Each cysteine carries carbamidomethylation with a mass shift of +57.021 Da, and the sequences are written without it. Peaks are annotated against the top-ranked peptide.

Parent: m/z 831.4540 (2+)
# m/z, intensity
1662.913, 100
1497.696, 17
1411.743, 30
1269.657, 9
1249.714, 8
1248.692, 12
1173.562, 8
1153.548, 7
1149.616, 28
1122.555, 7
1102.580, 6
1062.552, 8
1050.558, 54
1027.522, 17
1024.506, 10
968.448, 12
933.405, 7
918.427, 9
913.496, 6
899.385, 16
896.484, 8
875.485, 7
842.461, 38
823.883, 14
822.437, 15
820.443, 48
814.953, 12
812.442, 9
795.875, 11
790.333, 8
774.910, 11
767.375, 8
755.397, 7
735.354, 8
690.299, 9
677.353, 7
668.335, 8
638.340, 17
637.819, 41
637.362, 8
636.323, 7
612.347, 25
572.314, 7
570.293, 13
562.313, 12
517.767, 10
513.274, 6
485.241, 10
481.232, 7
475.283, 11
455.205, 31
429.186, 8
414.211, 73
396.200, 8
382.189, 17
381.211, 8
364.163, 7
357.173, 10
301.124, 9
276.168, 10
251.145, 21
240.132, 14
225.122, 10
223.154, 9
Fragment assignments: [(223.154, "a2"), (251.145, "b2"), (357.173, "internal-DIQ"), (396.200, "b3-18"), (414.211, "b3"), (513.274, "b4"), (612.347, "b5"), (637.819, "b11(2+)"), (774.910, "y13(2+)"), (820.443, "b7"), (822.437, "precursor-18(2+)"), (842.461, "y7"), (896.484, "y8-17"), (913.496, "y8"), (1050.558, "y9"), (1149.616, "y10"), (1248.692, "y11"), (1411.743, "y12")]
Best match: IHYVVHAPLEDIQK [0.99]
PTMs: none | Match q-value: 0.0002 | Protein match: Probable inactive ribonuclease-like protein 13 (Rnase13, Q5GAM7) | Location: 71-84 | Taxon: Mus musculus | Observed mass: 1660.893 Da | Order not fixed by the main ion series: P8-D11, I12-K14

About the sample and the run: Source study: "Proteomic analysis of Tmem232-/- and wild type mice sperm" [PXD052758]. Biological source: Mus musculus. The sample: material: sperm from caudal epididymis; time: 8 weeks old; multiplexed genotypes: Tmem232 knockout and wild type. The peptides come from proteins digested with trypsin. Acquisition instrument: timsTOF Pro. Fragment m/z values are singly charged equivalents where a charge could be assigned, and as recorded otherwise.